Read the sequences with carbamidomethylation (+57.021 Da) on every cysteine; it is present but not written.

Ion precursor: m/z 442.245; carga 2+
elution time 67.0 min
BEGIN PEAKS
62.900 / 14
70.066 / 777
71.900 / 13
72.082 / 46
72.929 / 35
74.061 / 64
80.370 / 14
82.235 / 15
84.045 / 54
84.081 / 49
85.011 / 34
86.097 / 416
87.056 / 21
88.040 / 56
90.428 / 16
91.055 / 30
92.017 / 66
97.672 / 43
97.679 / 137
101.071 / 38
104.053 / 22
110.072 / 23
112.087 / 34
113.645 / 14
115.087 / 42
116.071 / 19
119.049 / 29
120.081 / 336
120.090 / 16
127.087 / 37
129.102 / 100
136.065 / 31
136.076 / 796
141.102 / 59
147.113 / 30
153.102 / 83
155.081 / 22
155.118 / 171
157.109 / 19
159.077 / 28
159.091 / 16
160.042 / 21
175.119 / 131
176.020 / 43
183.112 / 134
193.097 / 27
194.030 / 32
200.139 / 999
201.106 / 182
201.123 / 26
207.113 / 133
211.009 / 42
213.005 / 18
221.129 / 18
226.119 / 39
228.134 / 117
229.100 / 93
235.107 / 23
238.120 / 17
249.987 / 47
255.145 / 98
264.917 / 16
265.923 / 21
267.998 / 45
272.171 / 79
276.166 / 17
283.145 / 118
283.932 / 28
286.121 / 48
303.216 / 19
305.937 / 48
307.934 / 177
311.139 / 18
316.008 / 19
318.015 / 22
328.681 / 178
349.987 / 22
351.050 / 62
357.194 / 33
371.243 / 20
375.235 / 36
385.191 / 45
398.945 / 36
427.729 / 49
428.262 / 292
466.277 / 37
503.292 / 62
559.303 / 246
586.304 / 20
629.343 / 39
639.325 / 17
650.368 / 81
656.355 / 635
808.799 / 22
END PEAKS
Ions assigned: y1 +R (175.12), y2 +P (272.17), y3 +V (371.24), y4 +G (428.26), y5 +M (559.30), y6 +P (656.36), y6++ (328.68), b2 +NI (228.13), y1-H2O (157.11), y2-NH3 (255.15), y6-NH3 (639.33), a1 (87.06), a2 (200.14), internal-PM-CO (201.11), internal-PM (229.10), internal-PMG (286.12), internal-PMGV (385.19), Imm-P (70.07), Imm-V (72.08), Imm-L/I (86.10), Imm-M (104.05), Imm-R-NH3 (112.09)
Putative peptide: NIPMGVPR
Posterior probability: 99%
Lower-ranked matches: none close
Elemental formula: C38H66N12O10S; Calculated monoisotopic mass: 882.4746 Da; Intensity explained: 52%; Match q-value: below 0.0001; Observed mass: 882.475 Da; Residues the ladder does not order: N1-I2

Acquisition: Organisms in this study: Leishmania tarentolae and Trypanosoma cruzi cruzi. The digest was prepared with trypsin. Fragmentation was carried out by HCD, with Q Exactive as the instrument.